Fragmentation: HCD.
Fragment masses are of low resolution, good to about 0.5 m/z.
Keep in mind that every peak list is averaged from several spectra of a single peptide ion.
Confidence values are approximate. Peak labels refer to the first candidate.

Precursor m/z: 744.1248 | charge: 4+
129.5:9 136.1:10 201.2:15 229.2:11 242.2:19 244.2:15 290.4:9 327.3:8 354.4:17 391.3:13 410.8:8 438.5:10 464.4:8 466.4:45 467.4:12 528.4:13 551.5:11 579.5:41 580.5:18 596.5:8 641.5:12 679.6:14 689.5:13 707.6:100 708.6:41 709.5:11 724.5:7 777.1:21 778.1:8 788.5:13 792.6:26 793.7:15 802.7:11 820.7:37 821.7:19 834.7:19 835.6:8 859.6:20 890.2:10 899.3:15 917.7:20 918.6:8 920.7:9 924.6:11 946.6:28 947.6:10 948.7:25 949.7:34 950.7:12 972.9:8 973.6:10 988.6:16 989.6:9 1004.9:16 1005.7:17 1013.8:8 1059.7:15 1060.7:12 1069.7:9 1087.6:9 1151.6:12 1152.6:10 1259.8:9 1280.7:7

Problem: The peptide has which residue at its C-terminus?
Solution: Lysine, K.

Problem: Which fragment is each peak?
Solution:
244.2  y2 +PK
391.3  y3 +M(ox)
528.4  y4 +H
641.5  y5 +L
788.5  y6 +F
917.7  y7 +E
988.6  y8 +A
1151.6  y9 +Y
1280.7  y10 +E
777.1  y13++ +GSQ
834.7  y14++ +D
899.3  y15++ +E
949.7  y16++ +T
1013.8  y17++ +Q
466.4  b4
579.5  b5 +L
290.4  b5++
707.6  b6 +Q
354.4  b6++
820.7  b7 +L
948.7  b8 +Q
689.5  b6-H2O
802.7  b7-H2O
1059.7  b9-NH3
438.5  a4
551.5  a5
679.6  a6
792.6  a7
920.7  a8
136.1  Imm-Y
467.4  b4 M+1
580.5  b5 M+1
708.6  b6 M+1
821.7  b7 M+1
918.6  y7 M+1
989.6  y8 M+1
1060.7  b9-NH3 M+1
1152.6  y9 M+1

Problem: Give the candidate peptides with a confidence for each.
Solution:
#1 RPLVLQLQQTEDGSQEYAEFLHM(ox)PK - secure

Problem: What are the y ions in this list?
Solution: y2, y3, y4, y5, y6, y7, y8, y9, y10, y13, y14, y15, y16 and y17.

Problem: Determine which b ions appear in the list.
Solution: b4, b5, b6, b7 and b8.

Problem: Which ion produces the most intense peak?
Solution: m/z 707.6 is assigned as b6, that is, the first 6 residues (RPLVLQ), charge 1+.

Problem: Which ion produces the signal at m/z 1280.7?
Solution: The peak at m/z 1280.7 belongs to y10, i.e. the last 10 residues (EYAEFLHMPK), charge 1+.